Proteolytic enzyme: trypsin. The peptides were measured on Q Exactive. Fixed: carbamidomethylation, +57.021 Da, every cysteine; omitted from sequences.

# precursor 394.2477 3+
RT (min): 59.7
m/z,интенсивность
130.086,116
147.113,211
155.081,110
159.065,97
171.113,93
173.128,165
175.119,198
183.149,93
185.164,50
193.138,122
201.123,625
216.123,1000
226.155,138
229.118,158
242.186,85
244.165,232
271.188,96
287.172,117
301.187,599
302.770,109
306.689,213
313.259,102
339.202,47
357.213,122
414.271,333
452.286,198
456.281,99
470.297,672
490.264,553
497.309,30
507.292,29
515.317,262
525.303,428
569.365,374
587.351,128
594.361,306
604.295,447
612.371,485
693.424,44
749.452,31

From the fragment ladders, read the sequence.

Precursor: m/z 394.2477; charge: 3+; neutral mass: 1179.721 Da.

The y-ion series, read from the C-terminus, with a start of 19.018 (water plus a proton):
y1 147.113: +128.095 = K
y2 244.165: +97.052 = P
y3 301.187: +57.022 = G
y4 414.271: +113.084 = L/I
y5 515.317: +101.046 = T
y6 612.371: +97.054 = P
Interval from the last y ion to the full peptide (MH+): 568.36 = a gap that this step does not resolve

From a start of one proton (1.007), the b ions read from the N-terminal end:
b2 229.118: +228.111 = a gap that fits D + L/I, or E + V, or M + P (order open)
b3 357.213: +128.095 = K
b4 470.297: +113.084 = L/I
b5 569.365: +99.068 = V

From these steps alone: <228.111>KLVPTLGPK. Read L as L or I.

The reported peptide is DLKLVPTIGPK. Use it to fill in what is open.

DL accounts for the 228.111 gap (calc. 228.111).
Total: 1179.723 Da calculated, 1179.721 Da from the precursor.

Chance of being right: 0.99
Assignments:
470.297 → b4
201.123 → a2
301.187 → y3
612.371 → y6
569.365 → b5
414.271 → y4
594.361 → y6-H2O
515.317 → y5
244.165 → y2
306.689 → y6 2+
147.113 → y1
452.286 → b4-H2O
229.118 → b2
226.155 → y2-H2O
357.213 → b3
130.086 → y1-NH3
155.081 → int(GP)
171.113 → int(IG)
242.186 → int(LK)
339.202 → b3-H2O
693.424 → y7-H2O
749.452 → b7-H2O
497.309 → y5-H2O